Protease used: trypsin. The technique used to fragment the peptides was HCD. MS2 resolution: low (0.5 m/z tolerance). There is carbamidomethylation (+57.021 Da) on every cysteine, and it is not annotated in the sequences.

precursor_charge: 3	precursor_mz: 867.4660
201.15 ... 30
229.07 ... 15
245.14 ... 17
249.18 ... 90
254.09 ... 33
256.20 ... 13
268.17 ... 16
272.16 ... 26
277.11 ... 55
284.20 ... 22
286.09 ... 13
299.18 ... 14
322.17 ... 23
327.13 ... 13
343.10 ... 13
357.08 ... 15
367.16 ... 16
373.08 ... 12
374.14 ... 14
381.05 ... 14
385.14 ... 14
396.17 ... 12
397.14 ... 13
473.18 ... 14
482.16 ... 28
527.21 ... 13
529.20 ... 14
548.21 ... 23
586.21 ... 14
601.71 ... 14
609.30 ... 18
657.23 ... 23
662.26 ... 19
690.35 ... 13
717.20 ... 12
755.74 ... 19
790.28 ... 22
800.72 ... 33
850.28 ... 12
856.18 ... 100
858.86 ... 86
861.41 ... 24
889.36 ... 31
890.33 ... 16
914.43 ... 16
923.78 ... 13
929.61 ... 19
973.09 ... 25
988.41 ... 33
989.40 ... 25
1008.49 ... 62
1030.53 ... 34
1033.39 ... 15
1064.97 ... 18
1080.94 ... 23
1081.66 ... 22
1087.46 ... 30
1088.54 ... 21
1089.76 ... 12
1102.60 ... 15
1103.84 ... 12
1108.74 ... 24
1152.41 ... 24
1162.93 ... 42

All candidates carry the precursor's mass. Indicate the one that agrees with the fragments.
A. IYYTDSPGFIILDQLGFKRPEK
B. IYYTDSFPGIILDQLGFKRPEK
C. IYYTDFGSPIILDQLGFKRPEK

Result: B, IYYTDSFPGIILDQLGFKRPEK. The b and y ions that match come to 12 for A, 14 for B and 11 for C.

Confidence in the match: confident
Labelled peaks: 856.18 (y(15) 2+); 249.18 (a(2)); 277.11 (b(2)); 1162.93 (y(20) 2+ or b(20) 2+); 1030.53 (y(18) 2+); 482.16 (y(12) 3+); 973.09 (y(17) 2+); 861.41 (y(7)); 657.23 (y(5)); 1080.94 (y(19) 2+); 929.61 (y(16) 2+); 609.30 (y(10) 2+); 1102.60 (y(9)); 529.20 (y(4)); 373.08 (y(3))